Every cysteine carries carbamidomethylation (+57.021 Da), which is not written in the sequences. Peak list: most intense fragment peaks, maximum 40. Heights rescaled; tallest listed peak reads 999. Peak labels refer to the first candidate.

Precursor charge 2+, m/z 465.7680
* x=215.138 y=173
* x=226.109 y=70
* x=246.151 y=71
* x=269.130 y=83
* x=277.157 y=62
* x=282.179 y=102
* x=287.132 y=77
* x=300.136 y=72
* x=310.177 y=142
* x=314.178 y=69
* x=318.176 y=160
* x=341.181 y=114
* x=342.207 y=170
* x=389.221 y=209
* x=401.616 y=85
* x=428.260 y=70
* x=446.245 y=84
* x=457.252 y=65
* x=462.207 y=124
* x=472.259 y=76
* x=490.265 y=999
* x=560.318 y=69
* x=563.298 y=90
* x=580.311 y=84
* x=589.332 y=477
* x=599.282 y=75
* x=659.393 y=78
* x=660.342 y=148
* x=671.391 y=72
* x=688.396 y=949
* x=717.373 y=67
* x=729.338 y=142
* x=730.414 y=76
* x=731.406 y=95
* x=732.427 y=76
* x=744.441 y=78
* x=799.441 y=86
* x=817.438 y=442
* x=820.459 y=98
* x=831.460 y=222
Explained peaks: {"y(4)": 318.176, "y(5) +A": 389.221, "y(6) +T": 490.265, "y(7) +V": 589.332, "y(8) +V": 688.396, "y(9) +E": 817.438, "b(3) +IEV": 342.207, "y(6)-H2O": 472.259, "y(9)-H2O": 799.441, "a(2)": 215.138, "p-NH3(2+)": 457.252}
Candidate peptides:
1. IEVVTAGGGK: confident
PTMs: none; Monoisotopic mass: 929.5182 Da; Precursor mass error: +3.5 ppm; Intensity explained: 59%; Backbone bonds with an ion: 6 of 9; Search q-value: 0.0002; Protein match: DNA mismatch repair protein MutL (mutL, Q579M7); Position in protein: 42-51; Taxon: Brucella abortus; Neutral mass: 929.521 Da

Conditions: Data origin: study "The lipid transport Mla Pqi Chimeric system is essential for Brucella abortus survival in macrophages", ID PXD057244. The sample under study is from Brucella abortus. Experimental condition: material: cell lysate; extract: Strep-tag affinity pull-down of MpcA (MagStrep XT beads). Digestion protease: trypsin. Note that the instrument was timsTOF Pro.